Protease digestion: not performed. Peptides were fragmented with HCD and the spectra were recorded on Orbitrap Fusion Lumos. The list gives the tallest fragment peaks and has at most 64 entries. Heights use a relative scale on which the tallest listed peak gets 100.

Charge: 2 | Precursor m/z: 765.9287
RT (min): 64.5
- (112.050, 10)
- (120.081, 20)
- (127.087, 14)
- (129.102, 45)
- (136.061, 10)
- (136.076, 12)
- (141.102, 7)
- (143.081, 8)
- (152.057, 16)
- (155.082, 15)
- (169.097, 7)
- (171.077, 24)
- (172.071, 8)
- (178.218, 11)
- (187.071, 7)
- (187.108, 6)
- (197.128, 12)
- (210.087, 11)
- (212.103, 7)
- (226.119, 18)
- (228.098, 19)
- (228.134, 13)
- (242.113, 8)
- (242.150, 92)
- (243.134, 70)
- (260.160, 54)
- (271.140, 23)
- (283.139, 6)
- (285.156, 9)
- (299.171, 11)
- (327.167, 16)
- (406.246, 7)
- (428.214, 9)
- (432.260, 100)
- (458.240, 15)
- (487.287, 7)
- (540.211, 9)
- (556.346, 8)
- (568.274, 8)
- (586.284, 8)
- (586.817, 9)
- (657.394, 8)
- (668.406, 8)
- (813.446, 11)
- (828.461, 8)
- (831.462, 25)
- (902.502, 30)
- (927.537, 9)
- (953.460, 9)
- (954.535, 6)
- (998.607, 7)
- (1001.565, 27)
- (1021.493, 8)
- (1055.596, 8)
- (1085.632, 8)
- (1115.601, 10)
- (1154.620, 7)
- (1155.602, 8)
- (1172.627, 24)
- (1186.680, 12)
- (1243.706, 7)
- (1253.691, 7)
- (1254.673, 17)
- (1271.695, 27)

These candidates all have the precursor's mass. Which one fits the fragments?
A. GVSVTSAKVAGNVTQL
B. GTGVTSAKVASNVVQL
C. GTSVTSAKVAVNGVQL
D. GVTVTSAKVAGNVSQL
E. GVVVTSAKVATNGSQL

C

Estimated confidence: confident
Fragment assignments: 228.098 b3-H2O; 242.150 y2-H2O; 243.134 y2-NH3; 260.160 y2; 271.140 VNG internal; 285.156 AVN internal; 327.167 b4-H2O; 428.214 b5-H2O; 586.284 b7-H2O; 586.817 b13 2+; 813.446 b9-H2O; 831.462 b9; 902.502 b10; 998.607 y10; 1001.565 b11; 1085.632 y11; 1115.601 b12; 1154.620 b13-H2O; 1155.602 b13-NH3; 1172.627 b13; 1186.680 y12; 1243.706 a14; 1253.691 b14-H2O; 1254.673 b14-NH3; 1271.695 b14